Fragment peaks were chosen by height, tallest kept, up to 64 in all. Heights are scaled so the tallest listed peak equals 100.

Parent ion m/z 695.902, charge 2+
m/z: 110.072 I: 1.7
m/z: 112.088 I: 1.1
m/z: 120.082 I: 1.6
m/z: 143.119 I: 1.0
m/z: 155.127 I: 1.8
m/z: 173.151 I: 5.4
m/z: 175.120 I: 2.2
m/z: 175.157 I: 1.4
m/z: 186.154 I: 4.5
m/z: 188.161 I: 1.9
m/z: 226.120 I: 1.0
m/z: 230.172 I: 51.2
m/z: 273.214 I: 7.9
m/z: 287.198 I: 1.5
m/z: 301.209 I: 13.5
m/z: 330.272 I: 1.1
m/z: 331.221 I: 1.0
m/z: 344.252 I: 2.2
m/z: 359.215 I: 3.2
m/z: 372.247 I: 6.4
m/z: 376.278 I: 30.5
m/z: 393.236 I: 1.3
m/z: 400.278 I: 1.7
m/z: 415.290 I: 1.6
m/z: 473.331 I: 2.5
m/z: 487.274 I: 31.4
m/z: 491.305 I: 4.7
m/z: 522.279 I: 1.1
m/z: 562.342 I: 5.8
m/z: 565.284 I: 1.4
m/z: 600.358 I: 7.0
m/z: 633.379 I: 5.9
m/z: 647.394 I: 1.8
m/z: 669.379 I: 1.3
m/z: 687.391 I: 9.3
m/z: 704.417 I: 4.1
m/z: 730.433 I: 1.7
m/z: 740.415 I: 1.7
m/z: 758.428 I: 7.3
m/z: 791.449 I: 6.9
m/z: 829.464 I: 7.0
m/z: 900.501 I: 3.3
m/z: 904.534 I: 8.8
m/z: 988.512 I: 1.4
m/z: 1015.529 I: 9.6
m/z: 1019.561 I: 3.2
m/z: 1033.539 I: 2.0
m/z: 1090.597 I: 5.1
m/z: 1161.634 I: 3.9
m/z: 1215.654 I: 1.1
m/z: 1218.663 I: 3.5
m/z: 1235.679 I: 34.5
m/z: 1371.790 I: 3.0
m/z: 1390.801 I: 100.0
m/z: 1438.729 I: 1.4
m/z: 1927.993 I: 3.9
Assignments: 376.278 y1, 491.305 y2, 562.342 y3, 633.379 y4, 704.417 y5, 791.449 y6, 904.534 y7, 1019.561 y8, 1090.597 y9, 301.209 b1, 372.247 b2, 487.274 b3, 600.358 b4, 687.391 b5, 758.428 b6, 829.464 b7, 900.501 b8, 1015.529 b9, 669.379 b5-18, 740.415 b6-18, 273.214 a1, 344.252 a2, 730.433 a6, 1390.801 prec, 230.172 intact tag
Candidates:
- (tmt)-AADLSAAADK(tmt)	0.99
Molecular formula: C54[13C]8H105N13[15N]2O20
Monoisotopic mass: 1389.7869 Da
Intensity explained: 78%
Bond coverage: 9 of 9
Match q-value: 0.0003
Taxon: Cupriavidus necator
Neutral mass: 1389.789 Da
Termini: one end was not made by the enzyme

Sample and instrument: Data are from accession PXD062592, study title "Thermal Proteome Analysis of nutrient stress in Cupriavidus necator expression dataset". The sample material stems from Cupriavidus necator H16. The peptides come from proteins digested with trypsin. These spectra were measured on Q Exactive. Charge deconvolution was applied to those fragments whose charge was readable.